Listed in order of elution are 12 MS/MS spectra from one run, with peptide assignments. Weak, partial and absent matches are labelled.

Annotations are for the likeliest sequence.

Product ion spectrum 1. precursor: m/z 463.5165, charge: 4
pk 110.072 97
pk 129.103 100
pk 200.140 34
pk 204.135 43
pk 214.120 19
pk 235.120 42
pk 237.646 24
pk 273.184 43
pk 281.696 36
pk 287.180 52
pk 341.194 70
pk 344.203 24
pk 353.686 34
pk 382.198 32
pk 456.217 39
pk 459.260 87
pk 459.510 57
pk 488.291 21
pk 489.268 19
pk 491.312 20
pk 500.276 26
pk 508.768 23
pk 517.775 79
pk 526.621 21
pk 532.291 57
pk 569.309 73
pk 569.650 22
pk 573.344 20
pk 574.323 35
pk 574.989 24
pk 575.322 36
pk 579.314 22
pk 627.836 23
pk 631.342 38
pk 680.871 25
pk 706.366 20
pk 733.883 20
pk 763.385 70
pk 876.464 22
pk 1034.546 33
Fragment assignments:
204.135 y2 +GK
341.194 y3 +H
456.217 y4 +D
569.309 y5 +I
706.366 y6 +H
353.686 y6++
763.385 y7 +G
382.198 y7++
876.464 y8 +I
489.268 y9++ +T
1034.546 y10 +G
517.775 y10++
574.323 y11++ +I
631.342 y12++ +N
680.871 y13++ +V
532.291 y15+++ +PH
574.989 y16+++ +K
129.103 b2++ +KK
491.312 b4 +PH
488.291 b9++
573.344 b11++ +IG
508.768 y10-H2O++
237.646 b4-NH3++
287.180 b5-NH3++
344.203 b6-NH3++
459.260 precursor-NH3++++
214.120 int. VN
235.120 int. PH
110.072 Imm-H
459.510 precursor-NH3++++ isotope
575.322 y16+++ isotope
Leading candidate: KKPHVNIGTIGHIDHGK
Est. probability: 99%
Elemental formula: C82H135N27O22
Monoisotopic mass: 1850.0275 Da
Order not shown by the fragments: P3-H4, G16-K17

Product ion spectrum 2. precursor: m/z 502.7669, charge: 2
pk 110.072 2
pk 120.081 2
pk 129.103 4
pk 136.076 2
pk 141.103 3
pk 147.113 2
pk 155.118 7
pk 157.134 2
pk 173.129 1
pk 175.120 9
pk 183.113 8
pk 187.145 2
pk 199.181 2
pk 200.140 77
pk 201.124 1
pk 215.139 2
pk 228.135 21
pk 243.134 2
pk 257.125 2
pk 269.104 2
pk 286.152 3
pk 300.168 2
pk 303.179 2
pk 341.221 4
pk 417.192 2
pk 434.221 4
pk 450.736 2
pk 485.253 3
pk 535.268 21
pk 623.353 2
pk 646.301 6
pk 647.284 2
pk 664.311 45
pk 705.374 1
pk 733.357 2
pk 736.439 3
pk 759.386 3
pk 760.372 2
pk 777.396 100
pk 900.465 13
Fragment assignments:
175.120 y1 +R
303.179 y2 +Q
434.221 y3 +M
535.268 y4 +T
664.311 y5 +E
777.396 y6 +I
228.135 b2 +NI
341.221 b3 +I
286.152 y2-NH3
417.192 y3-NH3
646.301 y5-H2O
647.284 y5-NH3
759.386 y6-H2O
760.372 y6-NH3
200.140 a2
215.139 int. IE-CO
243.134 int. IE
Leading candidate: NIIETMQR
Est. probability: 99%
Elemental formula: C41H73N13O14S
Monoisotopic mass: 1003.5121 Da
Order not shown by the fragments: N1-I2

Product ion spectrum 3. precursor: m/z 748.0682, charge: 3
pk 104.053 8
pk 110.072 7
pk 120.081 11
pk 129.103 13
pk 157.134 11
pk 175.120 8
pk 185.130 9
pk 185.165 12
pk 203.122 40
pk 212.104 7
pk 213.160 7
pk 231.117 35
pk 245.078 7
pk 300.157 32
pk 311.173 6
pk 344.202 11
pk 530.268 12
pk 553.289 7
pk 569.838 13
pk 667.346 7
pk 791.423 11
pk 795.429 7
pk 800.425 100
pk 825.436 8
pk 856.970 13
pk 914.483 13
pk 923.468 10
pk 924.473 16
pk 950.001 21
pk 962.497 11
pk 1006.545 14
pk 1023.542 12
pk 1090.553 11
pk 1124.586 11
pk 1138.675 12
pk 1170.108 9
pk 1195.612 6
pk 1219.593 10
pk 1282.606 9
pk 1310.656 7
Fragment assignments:
175.120 y1 +R
825.436 y8
962.497 y9 +H
1090.553 y11 +GA
1219.593 y12 +E
800.425 y16++
856.970 y17++ +I
914.483 y18++ +D
950.001 y19++ +A
1006.545 y20++ +I
231.117 b2 +MV
344.202 b3 +I
530.268 b5 +AD
791.423 y16-H2O++
203.122 a2
157.134 int. IA-CO
185.130 int. IA
185.165 int. VI-CO
213.160 int. VI
300.157 int. IAD
104.053 Imm-M
110.072 Imm-H
Leading candidate: MVIADIPGLIEGAHTGQGLGHR
Est. probability: 90%
Elemental formula: C97H160N30O29S
Monoisotopic mass: 2241.1688 Da
Order not shown by the fragments: M1-V2, P7-I10, G12-A13, T15-H21

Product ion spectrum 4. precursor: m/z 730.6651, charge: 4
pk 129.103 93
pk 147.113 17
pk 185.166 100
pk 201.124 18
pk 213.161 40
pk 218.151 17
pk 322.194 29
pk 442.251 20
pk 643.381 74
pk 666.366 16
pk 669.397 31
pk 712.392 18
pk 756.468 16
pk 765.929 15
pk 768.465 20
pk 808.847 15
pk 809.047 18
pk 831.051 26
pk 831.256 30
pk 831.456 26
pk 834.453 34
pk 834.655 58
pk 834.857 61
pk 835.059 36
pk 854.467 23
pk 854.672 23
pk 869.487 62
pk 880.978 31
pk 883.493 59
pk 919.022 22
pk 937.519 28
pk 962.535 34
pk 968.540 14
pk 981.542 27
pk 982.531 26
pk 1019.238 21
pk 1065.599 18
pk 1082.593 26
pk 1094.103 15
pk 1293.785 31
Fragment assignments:
147.113 y1 +K
218.151 y2 +A
643.381 y7
322.194 y7++
756.468 y8 +L
1293.785 y13
869.487 y17++
919.022 y18++ +V
962.535 y19++ +S
669.397 b7
768.465 b8 +V
883.493 b9 +D
442.251 b9++
968.540 b19++
1082.593 b21++ +ID
129.103 y1-H2O
201.124 y2-NH3
854.467 y9-NH3
1065.599 b11-H2O
185.166 int. VL-CO
213.161 int. VL
Leading candidate: VAVKGDVVDLSVGYSHPVLIDLPAGISAK
Est. probability: 90%
Elemental formula: C133H219N33O40
Monoisotopic mass: 2918.6117 Da
Order not shown by the fragments: V1-V7, G13-H16, P17-L19, I20-D21, P23-S27

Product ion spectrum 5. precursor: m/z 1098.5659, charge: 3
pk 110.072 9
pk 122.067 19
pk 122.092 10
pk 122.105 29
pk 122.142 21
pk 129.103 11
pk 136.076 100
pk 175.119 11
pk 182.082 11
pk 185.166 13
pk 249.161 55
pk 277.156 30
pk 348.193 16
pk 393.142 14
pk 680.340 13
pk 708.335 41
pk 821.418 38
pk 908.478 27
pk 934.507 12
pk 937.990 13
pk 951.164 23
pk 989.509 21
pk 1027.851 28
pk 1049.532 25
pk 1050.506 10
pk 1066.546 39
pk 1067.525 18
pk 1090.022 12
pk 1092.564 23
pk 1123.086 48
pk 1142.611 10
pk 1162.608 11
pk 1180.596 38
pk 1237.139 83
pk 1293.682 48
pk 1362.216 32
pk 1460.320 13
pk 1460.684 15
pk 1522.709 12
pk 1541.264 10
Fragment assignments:
175.119 y1 +R
1142.611 y10
937.990 y17++
1066.546 y20++ +GAE
1123.086 y21++ +I
1180.596 y22++ +D
1237.139 y23++ +L
1293.682 y24++ +I
1362.216 y25++ +H
989.509 y28+++ +DGA
1541.264 y29++ +D
1027.851 y29+++
708.335 b7
821.418 b8 +I
934.507 b9 +L
1049.532 b10 +D
1162.608 b11 +I
1067.525 b21-H2O++
185.166 a2
680.340 a7
1092.564 precursor-H2O+++
110.072 Imm-H
136.076 Imm-Y
Leading candidate: LVDDGAHILDIGAESSRPYAAPVSLEEELAR
Est. probability: 90%
Elemental formula: C143H229N39O50
Monoisotopic mass: 3292.6575 Da
Order not shown by the fragments: L1-V2, D4-A6, G12-E14, S15-A21, P22-A30

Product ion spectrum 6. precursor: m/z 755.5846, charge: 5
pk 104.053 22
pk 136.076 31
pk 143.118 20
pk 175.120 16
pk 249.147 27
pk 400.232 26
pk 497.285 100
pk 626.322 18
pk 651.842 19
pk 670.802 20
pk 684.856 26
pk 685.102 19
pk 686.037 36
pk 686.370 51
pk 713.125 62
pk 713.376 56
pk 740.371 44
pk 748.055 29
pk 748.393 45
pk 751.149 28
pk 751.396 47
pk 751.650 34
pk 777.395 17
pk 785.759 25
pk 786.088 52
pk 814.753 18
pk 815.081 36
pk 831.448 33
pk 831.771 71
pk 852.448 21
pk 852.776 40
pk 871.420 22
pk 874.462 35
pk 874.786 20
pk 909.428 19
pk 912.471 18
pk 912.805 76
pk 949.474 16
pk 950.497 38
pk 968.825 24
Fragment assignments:
175.120 y1 +R
400.232 y4 +PGA
497.285 y5 +P
249.147 y5++
626.322 y6 +E
740.371 y7 +N
871.420 y8 +M
686.370 y19+++
814.753 b22+++
852.448 b23+++ +I
104.053 Imm-M
136.076 Imm-Y
815.081 b22+++ isotope
852.776 b23+++ isotope
Leading candidate: TREGNDLYHEMKDAGVLEKAALIYGQMNEPPGAR
Est. probability: 90%
Elemental formula: C162H257N47O53S2
Monoisotopic mass: 3772.8301 Da
Order not shown by the fragments: T1-G15, V16-L22, Y24-Q26, P31-A33

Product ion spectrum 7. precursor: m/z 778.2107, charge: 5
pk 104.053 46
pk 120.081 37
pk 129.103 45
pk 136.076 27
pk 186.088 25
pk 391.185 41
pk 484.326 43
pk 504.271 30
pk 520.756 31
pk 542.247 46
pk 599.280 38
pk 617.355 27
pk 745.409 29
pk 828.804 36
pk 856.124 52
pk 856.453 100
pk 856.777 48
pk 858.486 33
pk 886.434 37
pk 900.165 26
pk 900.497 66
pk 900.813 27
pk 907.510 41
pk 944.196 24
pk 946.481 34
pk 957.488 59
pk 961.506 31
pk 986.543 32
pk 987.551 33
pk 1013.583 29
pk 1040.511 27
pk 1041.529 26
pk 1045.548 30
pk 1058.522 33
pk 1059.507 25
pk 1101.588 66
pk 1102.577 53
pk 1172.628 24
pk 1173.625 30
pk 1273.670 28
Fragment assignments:
946.481 y9
1045.548 y10 +V
907.510 y17++
1013.583 y19++ +LV
828.804 y23+++
900.165 y25+++ +DV
886.434 b8
1058.522 b10 +AT
129.103 y1-H2O
1040.511 b10-H2O
520.756 b10-H2O++
104.053 Imm-M
900.497 y25+++ isotope
Leading candidate: EGLRVTDDATMDVVEMVLVGKVNKEIVNQMNLAGAK
Est. probability: 60%
Likely interfering peptide: NANDAISMIQTADGALQIIDEK (3+, m/z 777.73): b2 186.088, y3 391.185, y4 504.271, b6 599.280, y5 617.355, y10 1101.588, y11 1172.628, y12 1273.670

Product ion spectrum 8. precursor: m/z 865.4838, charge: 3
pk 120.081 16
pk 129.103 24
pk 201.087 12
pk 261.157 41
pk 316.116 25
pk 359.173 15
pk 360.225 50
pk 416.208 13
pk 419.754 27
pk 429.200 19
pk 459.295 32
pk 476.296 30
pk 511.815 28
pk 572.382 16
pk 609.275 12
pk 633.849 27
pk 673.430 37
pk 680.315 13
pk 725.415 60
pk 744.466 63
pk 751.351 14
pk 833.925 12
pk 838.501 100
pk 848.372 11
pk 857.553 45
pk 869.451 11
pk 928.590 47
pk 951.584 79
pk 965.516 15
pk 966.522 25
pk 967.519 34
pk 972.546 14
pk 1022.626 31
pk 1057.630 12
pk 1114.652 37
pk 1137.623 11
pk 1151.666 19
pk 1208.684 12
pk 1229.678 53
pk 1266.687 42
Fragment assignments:
261.157 y2 +NK
360.225 y3 +V
459.295 y4 +V
572.382 y5 +L
673.430 y6 +T
744.466 y7 +A
857.553 y8 +L
928.590 y9 +A
1057.630 y10 +E
1114.652 y11 +G
1229.678 y12 +D
416.208 b3 +MQR
725.415 b6 +PLV
838.501 b7 +I
419.754 b7++
951.584 b8 +I
476.296 b8++
1022.626 b9 +A
511.815 b9++
1151.666 b10 +E
1266.687 b11 +D
633.849 b11++
833.925 b15++
869.451 b16++ +A
129.103 y1-H2O
201.087 int. AE
316.116 int. AED
429.200 int. IAED
Leading candidate: MQRPLVIIAEDVDGEALATLVVNK
Est. probability: 99%
Elemental formula: C114H196N30O36S
Monoisotopic mass: 2593.4149 Da
Order not shown by the fragments: M1-R3, P4-V6, N23-K24

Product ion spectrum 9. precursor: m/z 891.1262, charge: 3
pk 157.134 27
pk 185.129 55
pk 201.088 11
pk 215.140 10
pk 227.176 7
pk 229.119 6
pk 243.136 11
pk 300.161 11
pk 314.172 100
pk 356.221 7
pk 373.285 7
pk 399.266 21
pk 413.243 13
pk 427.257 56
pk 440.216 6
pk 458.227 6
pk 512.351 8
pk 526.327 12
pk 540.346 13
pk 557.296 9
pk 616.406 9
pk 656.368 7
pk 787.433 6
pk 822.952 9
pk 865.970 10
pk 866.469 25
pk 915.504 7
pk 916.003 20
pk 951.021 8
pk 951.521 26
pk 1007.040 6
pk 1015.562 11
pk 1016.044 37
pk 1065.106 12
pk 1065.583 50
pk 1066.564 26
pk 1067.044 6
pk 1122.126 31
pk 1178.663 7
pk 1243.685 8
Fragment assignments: none
Leading candidate: NGAGLM(ox)GVGVQAGDISFIEDLTHVVR
Est. probability: 60%

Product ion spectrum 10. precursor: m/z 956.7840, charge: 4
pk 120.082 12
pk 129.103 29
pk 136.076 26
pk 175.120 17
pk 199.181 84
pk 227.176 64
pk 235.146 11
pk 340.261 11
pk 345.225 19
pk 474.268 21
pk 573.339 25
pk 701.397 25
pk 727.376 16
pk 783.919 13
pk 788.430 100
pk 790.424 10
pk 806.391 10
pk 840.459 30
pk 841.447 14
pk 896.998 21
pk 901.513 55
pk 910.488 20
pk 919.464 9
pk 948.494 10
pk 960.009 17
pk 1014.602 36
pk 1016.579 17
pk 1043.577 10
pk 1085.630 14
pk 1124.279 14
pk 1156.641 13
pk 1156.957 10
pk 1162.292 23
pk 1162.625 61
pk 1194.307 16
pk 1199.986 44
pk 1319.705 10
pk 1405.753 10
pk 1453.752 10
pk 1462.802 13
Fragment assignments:
175.120 y1 +R
345.225 y3 +GI
474.268 y4 +E
573.339 y5 +V
701.397 y6 +Q
788.430 y7 +S
901.513 y8 +I
1014.602 y9 +L
1085.630 y10 +A
910.488 y17++
1016.579 y19++ +LV
1124.279 y32+++
1162.292 y33+++ +N
1199.986 y34+++ +L
227.176 b2 +LI
340.261 b3 +L
840.459 b16++
896.998 b17++ +L
1319.705 b25++
1405.753 b27++ +TA
1462.802 b14-NH3
199.181 a2
136.076 Imm-Y
1162.625 y33+++ isotope
Leading candidate: LILNGADIVRIGEDAELLVGGKNYNTALISQVEGIR
Est. probability: 90%
Elemental formula: C168H283N47O54
Monoisotopic mass: 3823.0844 Da
Order not shown by the fragments: G5-E16, L18-V19, G20-N25, G34-I35

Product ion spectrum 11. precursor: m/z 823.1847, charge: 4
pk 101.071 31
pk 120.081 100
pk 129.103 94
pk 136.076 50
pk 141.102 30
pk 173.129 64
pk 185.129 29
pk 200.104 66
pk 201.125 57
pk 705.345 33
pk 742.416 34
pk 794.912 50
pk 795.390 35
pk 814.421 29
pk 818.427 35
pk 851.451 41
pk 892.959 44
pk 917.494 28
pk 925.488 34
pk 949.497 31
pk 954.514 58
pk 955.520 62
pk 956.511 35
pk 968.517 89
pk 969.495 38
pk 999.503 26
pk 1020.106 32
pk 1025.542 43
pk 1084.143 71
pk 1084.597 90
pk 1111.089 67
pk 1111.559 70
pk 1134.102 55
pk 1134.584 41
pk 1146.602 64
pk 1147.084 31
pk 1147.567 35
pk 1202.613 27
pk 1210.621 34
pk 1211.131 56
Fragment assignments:
794.912 y13++
851.451 y14++ +I
968.517 y16++ +SF
1111.089 y19++ +GDI
1146.602 y20++ +A
1210.621 y21++ +Q
917.494 b27+++
101.071 Imm-Q
120.081 Imm-F
136.076 Imm-Y
1211.131 y21++ isotope
Leading candidate: NGAGLMGLGVQAGDISFIEDLTHVVRVAYMR
Est. probability: 60%

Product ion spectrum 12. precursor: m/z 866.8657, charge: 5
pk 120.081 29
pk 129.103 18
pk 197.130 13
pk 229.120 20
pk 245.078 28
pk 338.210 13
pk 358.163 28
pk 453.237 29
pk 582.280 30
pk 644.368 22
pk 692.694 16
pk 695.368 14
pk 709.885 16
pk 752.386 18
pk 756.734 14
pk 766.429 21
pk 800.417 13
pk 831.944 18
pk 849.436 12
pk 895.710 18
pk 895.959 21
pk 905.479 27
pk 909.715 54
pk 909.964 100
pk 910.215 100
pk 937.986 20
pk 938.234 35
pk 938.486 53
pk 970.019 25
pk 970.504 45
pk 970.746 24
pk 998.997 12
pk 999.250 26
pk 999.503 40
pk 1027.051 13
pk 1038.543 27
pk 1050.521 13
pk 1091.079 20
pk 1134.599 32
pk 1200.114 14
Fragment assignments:
644.368 y12++
709.885 y13++ +M
766.429 y14++ +I
831.944 y15++ +M
905.479 y16++ +F
970.019 y17++ +E
229.120 y4-NH3++
120.081 Imm-F
Leading candidate: VLPVPLMNIINGGAHAPNNLDIQEFMIMPIGAATFRDALR
Est. probability: 60%

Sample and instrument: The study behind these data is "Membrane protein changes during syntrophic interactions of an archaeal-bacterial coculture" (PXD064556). The study's record names Nitratidesulfovibrio vulgaris str. Hildenborough and Methanococcus maripaludis S2. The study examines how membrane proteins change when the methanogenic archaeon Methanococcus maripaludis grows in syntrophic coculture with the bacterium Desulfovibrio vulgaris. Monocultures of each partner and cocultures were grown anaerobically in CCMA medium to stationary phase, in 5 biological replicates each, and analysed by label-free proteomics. Stationary-phase cells pelleted, washed, sonicated in Tris; 100 µg protein reduced, alkylated and trypsin-digested by protein aggregation capture; peptides analysed by EASY nanoLC1000 with Orbitrap Exploris 480 MS/MS, label-free. Protease used: trypsin. Recorded with HCD fragmentation (instrument: Orbitrap Exploris 480).